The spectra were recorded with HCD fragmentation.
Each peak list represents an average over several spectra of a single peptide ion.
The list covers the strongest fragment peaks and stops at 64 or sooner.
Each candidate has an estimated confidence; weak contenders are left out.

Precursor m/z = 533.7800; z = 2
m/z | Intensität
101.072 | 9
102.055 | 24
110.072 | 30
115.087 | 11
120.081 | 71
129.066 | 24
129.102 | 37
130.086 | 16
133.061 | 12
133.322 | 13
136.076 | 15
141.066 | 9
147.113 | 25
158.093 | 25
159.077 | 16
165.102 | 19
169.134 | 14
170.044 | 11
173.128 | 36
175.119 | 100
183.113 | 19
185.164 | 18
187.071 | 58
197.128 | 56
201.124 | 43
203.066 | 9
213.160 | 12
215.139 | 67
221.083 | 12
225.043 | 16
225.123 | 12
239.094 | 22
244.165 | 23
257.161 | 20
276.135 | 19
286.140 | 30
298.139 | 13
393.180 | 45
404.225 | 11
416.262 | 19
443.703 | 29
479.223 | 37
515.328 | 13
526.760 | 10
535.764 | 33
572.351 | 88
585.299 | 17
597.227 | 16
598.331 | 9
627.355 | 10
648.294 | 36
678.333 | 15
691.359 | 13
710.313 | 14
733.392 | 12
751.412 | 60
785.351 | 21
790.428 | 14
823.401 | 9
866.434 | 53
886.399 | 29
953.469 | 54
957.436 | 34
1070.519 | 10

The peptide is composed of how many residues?
Its length is 9 residues.

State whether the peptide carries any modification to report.
Yes, modified as follows: oxidation on G5.

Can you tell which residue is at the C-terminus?
Arginine, R.

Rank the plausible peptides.
LSDYG[Oxidation]VQLR
Estimated confidence: 0.99

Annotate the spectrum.
101.07: Q immonium
136.08: Y immonium
158.09: y1-NH3
173.13: a2
175.12: y1
183.11: b2-H2O
201.12: b2
298.14: b3-H2O
416.26: y3
515.33: y4
751.41: y6
866.43: y7
953.47: y8